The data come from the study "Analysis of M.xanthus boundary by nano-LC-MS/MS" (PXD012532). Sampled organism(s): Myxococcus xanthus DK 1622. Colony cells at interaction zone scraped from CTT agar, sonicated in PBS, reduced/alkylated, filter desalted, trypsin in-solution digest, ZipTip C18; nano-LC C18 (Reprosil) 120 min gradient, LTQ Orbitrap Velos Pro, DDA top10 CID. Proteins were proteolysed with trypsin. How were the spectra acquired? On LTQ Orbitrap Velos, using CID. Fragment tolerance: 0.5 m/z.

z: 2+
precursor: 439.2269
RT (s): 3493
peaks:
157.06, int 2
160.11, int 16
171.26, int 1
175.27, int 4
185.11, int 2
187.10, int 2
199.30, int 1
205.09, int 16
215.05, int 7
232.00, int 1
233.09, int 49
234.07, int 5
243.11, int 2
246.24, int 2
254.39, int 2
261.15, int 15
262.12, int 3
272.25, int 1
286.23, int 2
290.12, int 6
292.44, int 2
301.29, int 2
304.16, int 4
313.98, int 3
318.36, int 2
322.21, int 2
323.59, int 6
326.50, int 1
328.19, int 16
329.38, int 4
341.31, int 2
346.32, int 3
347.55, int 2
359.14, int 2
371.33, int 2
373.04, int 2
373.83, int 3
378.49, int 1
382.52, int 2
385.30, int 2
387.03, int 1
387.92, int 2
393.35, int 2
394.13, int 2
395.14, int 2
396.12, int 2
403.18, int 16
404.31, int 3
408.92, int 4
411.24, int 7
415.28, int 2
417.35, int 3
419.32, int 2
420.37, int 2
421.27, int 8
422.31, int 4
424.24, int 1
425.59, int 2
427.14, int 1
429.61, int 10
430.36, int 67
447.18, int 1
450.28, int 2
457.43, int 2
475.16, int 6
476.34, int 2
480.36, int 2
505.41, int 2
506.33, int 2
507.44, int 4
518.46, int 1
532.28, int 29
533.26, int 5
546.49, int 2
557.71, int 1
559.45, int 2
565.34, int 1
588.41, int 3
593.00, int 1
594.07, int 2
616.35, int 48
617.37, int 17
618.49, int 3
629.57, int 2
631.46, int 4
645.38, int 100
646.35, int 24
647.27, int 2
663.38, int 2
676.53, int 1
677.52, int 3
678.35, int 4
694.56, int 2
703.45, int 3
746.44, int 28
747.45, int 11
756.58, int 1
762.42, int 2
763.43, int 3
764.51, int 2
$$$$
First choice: MTLELDR, 99%
Chemical formula: C36H64N10O13S; Mass error: +2.0 ppm; Bonds covered: 6 of 6; Protein: DUF4292 domain-containing protein (MXAN_4668, Q1D3D9); Location: 149-155; Protein's organism: Myxococcus xanthus
Fragment assignments: y1-H2O (157.06); a2 (205.09); b2-H2O (215.05); b2 (233.09); y2 (290.12); b3-H2O (328.19); b3 (346.32); y3-H2O (385.30); y3 (403.18); y3 M+1 (404.31); parent-H2O^2 (430.36); b4 (475.16); b4 M+1 (476.34); y4 (532.28); y4 M+1 (533.26); b5 (588.41); y5 (645.38); y5 M+1 (646.35); b6 (703.45); y6 (746.44); y6 M+1 (747.45)